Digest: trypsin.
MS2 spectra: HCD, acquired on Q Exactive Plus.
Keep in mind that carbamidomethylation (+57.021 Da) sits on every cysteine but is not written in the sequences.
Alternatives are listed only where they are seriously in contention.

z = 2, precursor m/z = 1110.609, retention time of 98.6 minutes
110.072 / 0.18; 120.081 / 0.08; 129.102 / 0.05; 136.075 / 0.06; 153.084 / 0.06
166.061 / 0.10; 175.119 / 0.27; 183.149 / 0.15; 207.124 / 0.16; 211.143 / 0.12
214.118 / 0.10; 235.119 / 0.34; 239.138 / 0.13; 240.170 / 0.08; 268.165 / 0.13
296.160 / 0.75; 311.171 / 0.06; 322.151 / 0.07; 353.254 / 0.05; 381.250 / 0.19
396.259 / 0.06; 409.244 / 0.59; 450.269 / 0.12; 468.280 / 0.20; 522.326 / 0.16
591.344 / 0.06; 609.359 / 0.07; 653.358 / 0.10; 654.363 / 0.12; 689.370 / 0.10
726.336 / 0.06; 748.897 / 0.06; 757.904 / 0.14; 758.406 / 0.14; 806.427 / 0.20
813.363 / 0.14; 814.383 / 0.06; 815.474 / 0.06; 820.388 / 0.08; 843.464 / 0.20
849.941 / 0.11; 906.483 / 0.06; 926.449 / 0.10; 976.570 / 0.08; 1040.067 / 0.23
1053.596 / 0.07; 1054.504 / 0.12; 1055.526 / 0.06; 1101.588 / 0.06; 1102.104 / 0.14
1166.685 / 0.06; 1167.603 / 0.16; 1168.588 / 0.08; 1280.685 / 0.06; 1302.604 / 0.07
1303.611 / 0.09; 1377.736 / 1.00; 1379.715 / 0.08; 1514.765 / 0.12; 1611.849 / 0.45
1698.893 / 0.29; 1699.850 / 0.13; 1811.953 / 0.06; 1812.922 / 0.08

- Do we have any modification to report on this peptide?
  Affirmative: formylation on the N-terminus.

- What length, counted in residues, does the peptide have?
  20 residues in total.

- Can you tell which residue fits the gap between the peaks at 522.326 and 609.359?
  Here the gap is 87.033, a match for serine (S) with its residue mass of 87.032.

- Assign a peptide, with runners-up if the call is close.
  (fo)-IPGLLSPHPLLQLSYTATDR
How sure: probable

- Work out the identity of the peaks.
  110.07: H immonium, 136.08: Y immonium, 175.12: y1, 207.12: int(PH-CO), 211.14: a2, 235.12: int(PH), 239.14: b2, 268.17: a3, 296.16: b3, 322.15: int(SPH), 381.25: a4, 409.24: b4, 468.28: int(PGLLS), 522.33: b5, 591.34: b6-H2O, 609.36: b6, 689.37: y12²⁺, 726.34: y6, 748.90: y13-H2O²⁺, 757.90: y13²⁺, 758.41: y13²⁺+i, 806.43: y14²⁺, 813.36: y7, 815.47: a8, 843.46: b8, 849.94: y15²⁺, 906.48: y16²⁺, 926.45: y8, 1040.07: y19²⁺, 1053.60: b10, 1054.50: y9, 1101.59: prec-H2O²⁺, 1102.10: prec-NH3²⁺, 1166.69: b11, 1167.60: y10, 1280.69: y11, 1377.74: y12, 1611.85: y14, 1698.89: y15, 1811.95: y16

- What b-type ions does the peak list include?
  b2, b3, b4, b5, b6, b8, b10 and b11.